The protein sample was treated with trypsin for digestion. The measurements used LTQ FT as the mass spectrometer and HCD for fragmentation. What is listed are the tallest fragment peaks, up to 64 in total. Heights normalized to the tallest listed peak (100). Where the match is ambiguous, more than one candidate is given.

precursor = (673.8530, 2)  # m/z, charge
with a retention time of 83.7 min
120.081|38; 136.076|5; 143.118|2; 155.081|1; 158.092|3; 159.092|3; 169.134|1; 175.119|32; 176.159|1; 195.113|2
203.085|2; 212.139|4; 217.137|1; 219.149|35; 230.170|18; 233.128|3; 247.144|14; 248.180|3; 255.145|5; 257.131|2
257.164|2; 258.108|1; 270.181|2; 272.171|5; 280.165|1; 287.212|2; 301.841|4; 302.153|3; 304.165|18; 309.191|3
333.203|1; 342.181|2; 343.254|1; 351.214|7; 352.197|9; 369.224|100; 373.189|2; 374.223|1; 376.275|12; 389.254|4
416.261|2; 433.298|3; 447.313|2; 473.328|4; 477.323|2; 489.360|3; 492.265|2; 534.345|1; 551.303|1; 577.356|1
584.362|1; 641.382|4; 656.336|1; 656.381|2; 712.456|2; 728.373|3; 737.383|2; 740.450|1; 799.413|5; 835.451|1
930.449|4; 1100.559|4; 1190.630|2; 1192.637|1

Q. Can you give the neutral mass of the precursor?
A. Taking the proton mass 1.00728 off the m/z and then multiplying by 2 gives 1345.691 Da.

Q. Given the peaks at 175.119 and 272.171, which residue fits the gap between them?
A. The gap amounts to 97.052; the matching residue is proline (P) at residue mass 97.053.

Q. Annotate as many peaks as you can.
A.
y1	175.119
y2	272.171
y3	369.224
y6	728.373
y7	799.413
y8	930.449
y10	1100.559
b2	247.144
b3	304.165
y1-NH3	158.092
y2-NH3	255.145
y3-H2O	351.214
y3-NH3	352.197
a2	219.149
PP internal	195.113
MA internal	203.085
VGL internal	270.181
GLM internal	302.153
GLMA internal	373.189
imm(F)	120.081

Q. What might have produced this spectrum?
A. FVGLMAMIDPPR (high, 99%)

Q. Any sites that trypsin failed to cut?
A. Missed cleavages: none.